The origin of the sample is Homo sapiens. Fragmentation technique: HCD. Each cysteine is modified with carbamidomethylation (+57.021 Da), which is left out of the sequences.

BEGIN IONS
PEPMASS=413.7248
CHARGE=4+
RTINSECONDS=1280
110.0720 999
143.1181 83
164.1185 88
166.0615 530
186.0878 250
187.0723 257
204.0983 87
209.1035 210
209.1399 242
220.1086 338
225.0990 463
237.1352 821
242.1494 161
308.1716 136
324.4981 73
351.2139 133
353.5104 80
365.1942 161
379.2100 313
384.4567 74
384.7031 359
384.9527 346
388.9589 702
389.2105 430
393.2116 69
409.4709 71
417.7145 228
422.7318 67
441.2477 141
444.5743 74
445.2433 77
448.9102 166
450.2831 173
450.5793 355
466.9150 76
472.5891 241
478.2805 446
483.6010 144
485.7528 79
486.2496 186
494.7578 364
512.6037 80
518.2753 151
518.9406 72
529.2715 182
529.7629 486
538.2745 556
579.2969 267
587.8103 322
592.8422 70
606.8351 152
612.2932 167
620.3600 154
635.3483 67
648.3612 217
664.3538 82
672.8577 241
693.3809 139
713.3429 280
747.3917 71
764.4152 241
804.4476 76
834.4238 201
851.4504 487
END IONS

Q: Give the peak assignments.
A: 204.0983 -> y2; 693.3809 -> y6; 764.4152 -> y7; 851.4504 -> y8; 494.7578 -> y9 2+; 538.2745 -> y10 2+; 587.8103 -> y11 2+; 672.8577 -> y13 2+; 448.9102 -> y13 3+; 472.5891 -> y14 3+; 518.2753 -> y15 3+; 388.9589 -> y15 4+; 237.1352 -> b2; 308.1716 -> b3; 365.1942 -> b4; 478.2805 -> b5; 483.6010 -> b14 3+; 186.0878 -> y2-H2O; 187.0723 -> y2-NH3; 747.3917 -> y7-NH3; 834.4238 -> y8-NH3; 417.7145 -> y8-NH3 2+; 485.7528 -> y9-H2O 2+; 486.2496 -> y9-NH3 2+; 529.2715 -> y10-H2O 2+; 529.7629 -> y10-NH3 2+; 579.2969 -> y11-NH3 2+; 635.3483 -> y12-H2O 2+; 664.3538 -> y13-NH3 2+; 209.1399 -> a2; 450.2831 -> a5; 409.4709 -> prec-NH3 4+; 209.1035 -> int(HA); 225.0990 -> int(SH); 242.1494 -> int(AGL); 379.2100 -> int(HAGL); 110.0720 -> Imm-H; 389.2105 -> y15 4+ M+1

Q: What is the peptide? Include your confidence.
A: VHAGLVSHSAVRPHQG 99%